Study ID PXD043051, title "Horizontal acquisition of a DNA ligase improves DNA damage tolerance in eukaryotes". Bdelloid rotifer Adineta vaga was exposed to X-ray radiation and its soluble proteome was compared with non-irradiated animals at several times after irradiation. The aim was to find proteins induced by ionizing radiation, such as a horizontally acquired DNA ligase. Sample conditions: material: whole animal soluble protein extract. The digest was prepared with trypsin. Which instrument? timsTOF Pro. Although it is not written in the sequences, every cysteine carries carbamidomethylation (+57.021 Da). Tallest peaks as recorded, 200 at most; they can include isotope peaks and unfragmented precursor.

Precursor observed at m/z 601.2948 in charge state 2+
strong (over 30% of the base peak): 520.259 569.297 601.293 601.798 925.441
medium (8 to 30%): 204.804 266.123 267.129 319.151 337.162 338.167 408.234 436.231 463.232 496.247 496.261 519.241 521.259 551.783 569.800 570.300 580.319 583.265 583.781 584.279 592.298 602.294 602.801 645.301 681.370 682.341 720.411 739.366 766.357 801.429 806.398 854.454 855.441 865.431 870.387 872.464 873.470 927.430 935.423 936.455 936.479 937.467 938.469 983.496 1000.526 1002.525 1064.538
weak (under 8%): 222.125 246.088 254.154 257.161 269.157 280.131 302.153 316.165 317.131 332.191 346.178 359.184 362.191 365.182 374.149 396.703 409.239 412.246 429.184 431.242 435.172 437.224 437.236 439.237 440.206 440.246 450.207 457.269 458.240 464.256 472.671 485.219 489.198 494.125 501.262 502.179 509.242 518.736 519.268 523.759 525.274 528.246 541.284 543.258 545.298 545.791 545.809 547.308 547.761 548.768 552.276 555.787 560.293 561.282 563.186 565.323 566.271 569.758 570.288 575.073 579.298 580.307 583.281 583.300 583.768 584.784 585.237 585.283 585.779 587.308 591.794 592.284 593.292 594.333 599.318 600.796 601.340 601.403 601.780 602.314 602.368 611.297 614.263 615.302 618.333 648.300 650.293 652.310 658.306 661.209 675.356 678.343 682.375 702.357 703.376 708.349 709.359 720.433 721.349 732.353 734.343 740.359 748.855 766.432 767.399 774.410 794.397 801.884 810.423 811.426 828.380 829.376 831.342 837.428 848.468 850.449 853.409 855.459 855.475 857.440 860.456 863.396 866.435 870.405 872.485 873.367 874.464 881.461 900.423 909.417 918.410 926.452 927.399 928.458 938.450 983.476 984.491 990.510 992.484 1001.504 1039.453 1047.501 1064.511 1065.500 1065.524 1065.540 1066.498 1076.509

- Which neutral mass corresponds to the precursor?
  Evaluating 2 × (m/z − 1.00728) gives 1200.575 Da.

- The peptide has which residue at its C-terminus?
  Lysine (K)

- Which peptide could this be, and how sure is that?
  HQAVM[Oxidation]VGMGQK
Assignment confidence: 99%

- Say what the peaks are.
  601.293 [precursor^2] | 569.297 [precursor-CH4SO^2] | 520.259 [y5] | 436.231 [b4] | 569.800 [precursor-CH4SO^2 M+1] | 872.464 [y9-CH4SO] | 927.430 [b9] | 570.300 [precursor-CH4SO^2 M+2] | 337.162 [b3] | 870.387 [b8] | 463.232 [y4] | 682.341 [b6] | 739.366 [b7] | 519.241 [b10-H2O^2] | 521.259 [y5 M+1] | 936.455 [y9] | 408.234 [a4] | 766.357 [y7] | 865.431 [y8] | 801.429 [y8-CH4SO] | 806.398 [b8-CH4SO] | 266.123 [b2] | 319.151 [b3-H2O] | 1000.526 [y10-CH4SO] | 583.265 [b5] | 437.236 [b4 M+1] | 675.356 [b7-CH4SO] | 346.178 [int VM[Oxidation]V] | 1064.511 [y10] | 257.161 [y2-H2O] | 519.268 [b5-CH4SO] | 592.284 [precursor-H2O^2] | 435.172 [int M[Oxidation]VGM] | 374.149 [int GMGQ] | 409.239 [a4 M+1] | 721.349 [b7-H2O] | 702.357 [y7-CH4SO] | 528.246 [b10^2] | 1047.501 [y10-NH3] | 618.333 [b6-CH4SO] | 332.191 [y3] | 909.417 [b9-H2O] | 866.435 [y8 M+1]

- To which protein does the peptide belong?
  Actin (EDS130_LOCUS10977, A0A814A413, Adineta ricciae), residues 41 to 51 (other genes whose proteins hold it: 10).

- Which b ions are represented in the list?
  b2, b3, b4, b5, b6, b7, b8, b9 and b10.